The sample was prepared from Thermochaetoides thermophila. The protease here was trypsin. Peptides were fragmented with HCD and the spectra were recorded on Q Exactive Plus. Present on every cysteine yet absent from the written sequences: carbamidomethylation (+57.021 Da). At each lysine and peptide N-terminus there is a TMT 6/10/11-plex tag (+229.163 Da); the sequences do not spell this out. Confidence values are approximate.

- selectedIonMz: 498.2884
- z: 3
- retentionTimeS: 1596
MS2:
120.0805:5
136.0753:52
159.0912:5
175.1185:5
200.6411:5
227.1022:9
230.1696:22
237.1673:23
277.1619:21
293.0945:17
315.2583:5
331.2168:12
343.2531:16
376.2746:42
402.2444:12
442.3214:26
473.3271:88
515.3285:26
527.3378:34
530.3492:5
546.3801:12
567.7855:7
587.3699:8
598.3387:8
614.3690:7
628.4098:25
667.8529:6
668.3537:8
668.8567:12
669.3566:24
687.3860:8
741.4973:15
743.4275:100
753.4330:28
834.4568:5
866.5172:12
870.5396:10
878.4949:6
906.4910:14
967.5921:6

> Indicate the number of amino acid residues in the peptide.
8 residues.

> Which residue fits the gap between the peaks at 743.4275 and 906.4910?
The match is tyrosine (Y): gap 163.0635, residue mass 163.0633.

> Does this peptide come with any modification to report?
No, there is none to report.

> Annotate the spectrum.
y1 at 376.2746, y2 at 473.3271, y2^2 at 237.1673, y3 at 587.3699, b1 at 343.2531, b2 at 442.3214, b4 at 743.4275, b5 at 906.4910, a1 at 315.2583, a5 at 878.4949, immonium Y at 136.0753, immonium W at 159.0912, whole tag at 230.1696

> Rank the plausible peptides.
IVWDYNPK
Est. probability: 99%
Likely co-fragmented peptide: TPVPELIIVQR (3+), giving y1 at 175.1185, y3 at 402.2444, y4 at 515.3285, b3 at 527.3378, y5 at 628.4098, y6 at 741.4973, b5 at 753.4330, b6 at 866.5172, y7 at 870.5396, y8 at 967.5921